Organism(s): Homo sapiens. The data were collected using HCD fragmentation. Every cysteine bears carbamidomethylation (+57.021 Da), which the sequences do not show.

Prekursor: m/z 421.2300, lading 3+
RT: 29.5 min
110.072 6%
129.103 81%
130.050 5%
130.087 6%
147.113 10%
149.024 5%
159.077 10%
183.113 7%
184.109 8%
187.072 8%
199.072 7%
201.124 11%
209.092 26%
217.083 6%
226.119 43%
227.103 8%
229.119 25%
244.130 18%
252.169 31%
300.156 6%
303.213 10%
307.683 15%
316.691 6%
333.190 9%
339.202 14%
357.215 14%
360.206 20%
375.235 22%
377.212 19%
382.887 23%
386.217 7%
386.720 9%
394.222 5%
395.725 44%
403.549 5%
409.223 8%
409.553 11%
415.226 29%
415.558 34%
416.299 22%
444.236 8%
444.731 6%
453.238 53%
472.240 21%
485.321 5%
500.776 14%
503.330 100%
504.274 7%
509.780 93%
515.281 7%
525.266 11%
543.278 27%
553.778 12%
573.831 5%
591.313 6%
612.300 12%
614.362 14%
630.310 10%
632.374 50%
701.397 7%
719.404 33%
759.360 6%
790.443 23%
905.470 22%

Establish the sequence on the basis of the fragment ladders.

The precursor ion (m/z 421.2300, charge 3+) has a neutral mass of 1260.668 Da.

The y ladder begins at 19.018 (water plus a proton) and is read from the C-terminus:
y1 147.113: +128.095 = K
y2 303.213: +156.100 = R
y3 416.299: +113.086 = L/I
y4 503.330: +87.031 = S
y5 632.374: +129.044 = E
y6 719.404: +87.030 = S
y7 790.443: +71.039 = A
y8 905.470: +115.027 = D
Delta (MH+ - last y): 356.21 = a gap that this step does not resolve

b ladder from the N-terminus, baseline proton = 1.007:
b2 244.130: +243.123 = possibly D + K, or R + S (order not shown)
b3 357.215: +113.085 = L/I
b4 472.240: +115.025 = D
b5 543.278: +71.038 = A
b6 630.310: +87.032 = S
b7 759.360: +129.050 = E

The steps fix <gap 243.123>LDASESLRK, where a mass stands for residues that they leave open. L = Leu or Ile.

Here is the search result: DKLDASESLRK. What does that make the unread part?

DK accounts for the 243.123 gap (calc. 243.122).
The whole peptide comes to 1260.667 Da, against 1260.668 measured.

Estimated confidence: high
Fragment assignments: 129.103 y1-H2O+, 130.087 y1-NH3+, 147.113 y1+, 159.077 internal-AS, 183.113 internal-SL-H2O, 187.072 internal-DA, 199.072 internal-SE-H2O, 201.124 internal-SL, 217.083 internal-SE, 226.119 b2-H2O+, 227.103 b2-NH3+, 229.119 internal-LD, 244.130 b2+, 252.169 y4++, 300.156 internal-LDA, 303.213 y2+, 307.683 y5-H2O++, 316.691 y5++, 339.202 b3-H2O+, 357.215 b3+, 360.206 y6++, 382.887 y10+++, 386.720 y7-H2O++, 395.725 y7++, 415.226 precursor-H2O+++, 415.558 precursor-NH3+++, 416.299 y3+, 444.236 y8-H2O++, 453.238 y8++, 472.240 b4+, 485.321 y4-H2O+, 500.776 y9-H2O++, 503.330 y4+, 509.780 y9++, 515.281 a5+, 525.266 b5-H2O+, 543.278 b5+, 573.831 y10++, 612.300 b6-H2O+, 614.362 y5-H2O+, 630.310 b6+, 632.374 y5+, 701.397 y6-H2O+, 719.404 y6+, 759.360 b7+, 790.443 y7+, 905.470 y8+